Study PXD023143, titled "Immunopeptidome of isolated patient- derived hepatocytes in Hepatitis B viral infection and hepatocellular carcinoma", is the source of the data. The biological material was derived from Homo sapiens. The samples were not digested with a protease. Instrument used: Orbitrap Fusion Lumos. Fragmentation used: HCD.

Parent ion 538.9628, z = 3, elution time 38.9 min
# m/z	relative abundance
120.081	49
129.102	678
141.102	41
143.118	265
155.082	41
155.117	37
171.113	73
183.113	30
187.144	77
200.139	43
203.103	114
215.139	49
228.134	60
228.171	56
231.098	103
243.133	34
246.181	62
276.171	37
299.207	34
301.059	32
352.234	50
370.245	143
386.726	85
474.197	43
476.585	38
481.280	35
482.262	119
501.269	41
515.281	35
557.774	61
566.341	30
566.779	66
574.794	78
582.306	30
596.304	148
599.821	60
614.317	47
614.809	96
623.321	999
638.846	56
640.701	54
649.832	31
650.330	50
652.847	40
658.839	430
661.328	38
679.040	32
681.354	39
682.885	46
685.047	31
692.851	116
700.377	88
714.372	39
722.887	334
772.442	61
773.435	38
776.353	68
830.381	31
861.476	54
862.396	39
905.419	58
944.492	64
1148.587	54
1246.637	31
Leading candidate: AVKAPGFGDNRKNQL
Match probability: 90%
PTMs: none
Calculated mass: 1613.8638 Da
Precursor mass error: +1.7 ppm
Share of listed intensity explained: 56%
Bonds covered: 7 of 14
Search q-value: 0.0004
Residues whose order the peaks leave open: G6-F7, G8-D9, N10-L15
Annotation: imm(F) = 120.081; b3-H2O(2+) = 141.102; a2 = 143.118; internal PG = 155.082; b2 = 171.113; internal KA = 200.139; internal VK = 228.171; y2-NH3 = 243.133; b3 = 299.207; b4-H2O = 352.234; b4 = 370.245; y6(2+) = 386.726; internal PGFGD = 474.197; y13(3+) = 482.262; y14(3+) = 515.281; y10(2+) = 574.794; y11-H2O(2+) = 614.317; y11-NH3(2+) = 614.809; y11(2+) = 623.321; y12-H2O(2+) = 649.832; y12-NH3(2+) = 650.330; y12(2+) = 658.839; y13-NH3(2+) = 714.372; y13(2+) = 722.887; y6 = 772.442; y8 = 944.492; y10 = 1148.587